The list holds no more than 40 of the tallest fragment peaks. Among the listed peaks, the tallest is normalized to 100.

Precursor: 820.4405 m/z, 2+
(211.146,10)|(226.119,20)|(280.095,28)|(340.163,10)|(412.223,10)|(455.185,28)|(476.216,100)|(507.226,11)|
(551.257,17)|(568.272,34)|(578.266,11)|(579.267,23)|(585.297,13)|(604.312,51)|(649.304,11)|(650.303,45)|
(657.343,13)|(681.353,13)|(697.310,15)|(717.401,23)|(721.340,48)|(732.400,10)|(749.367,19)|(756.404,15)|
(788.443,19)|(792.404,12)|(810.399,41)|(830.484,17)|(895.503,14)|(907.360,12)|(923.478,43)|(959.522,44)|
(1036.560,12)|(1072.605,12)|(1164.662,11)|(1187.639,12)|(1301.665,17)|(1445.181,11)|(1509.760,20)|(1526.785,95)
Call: LPQNDIEILKPVNM[Oxidation]
Match probability: 99%
Modifications: oxidation on M14 | Elemental formula: C72H122N18O23S | Calculated monoisotopic mass: 1638.8651 Da | Mass error: +0.8 ppm | Share of listed intensity explained: 71% | Species: Homo sapiens | Precursor neutral mass: 1638.866 Da
Fragment assignments:
(211.146,10) b2|(226.119,20) int(PQ)|(280.095,28) y2|(340.163,10) int(PQN)|(412.223,10) unknown|(455.185,28) int(PQND)|(476.216,100) y4|(507.226,11) unknown|
(551.257,17) unknown|(568.272,34) b5|(578.266,11) unknown|(579.267,23) unknown|(585.297,13) unknown|(604.312,51) y5|(649.304,11) unknown|(650.303,45) unknown|
(657.343,13) unknown|(681.353,13) b6|(697.310,15) int(PQNDIE)|(717.401,23) y6|(721.340,48) unknown|(732.400,10) unknown|(749.367,19) unknown|(756.404,15) unknown|
(788.443,19) prec-CH4SO^2|(792.404,12) b7-H2O|(810.399,41) b7|(830.484,17) y7|(895.503,14) unknown|(907.360,12) unknown|(923.478,43) b8|(959.522,44) y8|
(1036.560,12) b9|(1072.605,12) y9|(1164.662,11) b10|(1187.639,12) y10|(1301.665,17) y11|(1445.181,11) unknown|(1509.760,20) y13-NH3|(1526.785,95) y13

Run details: Organism: Homo sapiens. Recorded for this sample: strain: C1R.B*07:02; material: B-lymphoblastoid cells; genotype: transfected with HLA-B*07:02; treatment: uninfected; extract: HLA class I peptides immunopurified with W6/32 antibody; fraction: pool 5. There was no protease digestion in this experiment. The mass spectrometer was Q Exactive.